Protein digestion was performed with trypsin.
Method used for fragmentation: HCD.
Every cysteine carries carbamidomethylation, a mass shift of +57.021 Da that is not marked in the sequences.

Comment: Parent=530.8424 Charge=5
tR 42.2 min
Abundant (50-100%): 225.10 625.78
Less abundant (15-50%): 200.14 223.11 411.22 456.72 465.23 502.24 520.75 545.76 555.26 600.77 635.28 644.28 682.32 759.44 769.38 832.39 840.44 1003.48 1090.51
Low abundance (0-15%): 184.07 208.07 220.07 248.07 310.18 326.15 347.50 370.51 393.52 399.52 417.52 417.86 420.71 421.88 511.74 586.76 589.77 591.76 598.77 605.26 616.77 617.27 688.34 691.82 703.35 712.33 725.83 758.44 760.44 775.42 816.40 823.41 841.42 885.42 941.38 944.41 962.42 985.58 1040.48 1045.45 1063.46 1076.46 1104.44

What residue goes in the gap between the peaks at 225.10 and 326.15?
The spacing comes out at 101.05. That corresponds to threonine (T), residue mass 101.05.

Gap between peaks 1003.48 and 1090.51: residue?
The peaks are 87.03 apart, matching serine (S) with residue mass 87.03.

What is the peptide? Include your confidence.
1. SHTGERPFQCSLCSYASRDTYK - 0.99

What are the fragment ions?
{"y2": 310.18, "y3": 411.22, "y6": 769.38, "y7++": 420.71, "y8": 1003.48, "y8++": 502.24, "y9": 1090.51, "y9++": 545.76, "y10++": 625.78, "y10+++": 417.52, "y11++": 682.32, "y12++": 725.83, "b2": 225.10, "b3": 326.15, "b8++": 456.72, "b9++": 520.75, "b9+++": 347.50, "b10++": 600.77, "b11++": 644.28, "y10-H2O++": 616.77, "y10-NH3++": 617.27, "b9-H2O++": 511.74, "b10-H2O++": 591.76, "b11-H2O++": 635.28, "b12-H2O++": 691.82, "internal-CS-CO": 220.07, "internal-CS": 248.07}

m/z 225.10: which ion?
m/z 225.10, ion b2, the first 2 residues (SH), charge 1+.